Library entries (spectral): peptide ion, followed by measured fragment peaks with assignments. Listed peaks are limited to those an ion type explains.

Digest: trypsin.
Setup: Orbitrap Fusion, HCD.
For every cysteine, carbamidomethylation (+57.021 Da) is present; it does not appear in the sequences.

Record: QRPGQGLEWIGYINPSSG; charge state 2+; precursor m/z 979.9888
{136.076, 20} imm Y; {159.091, 12} imm W; {185.092, 22} internal PS; {212.102, 13} internal NP; {285.166, 14} b2; {329.145, 10} y4-18;
{347.155, 100} y4; {461.198, 32} y5; {611.818, 16} b11^2; {693.351, 19} b12^2; {737.403, 10} b7; {866.451, 28} b8;
{1052.526, 15} b9; {1137.611, 15} a10; {1165.606, 26} b10; {1222.636, 15} b11; {1357.696, 13} a12; {1385.690, 16} b12;
{1470.773, 23} a13; {1498.788, 19} b13; {1595.798, 14} b14-17; {1612.808, 21} b14
Est. probability: 99%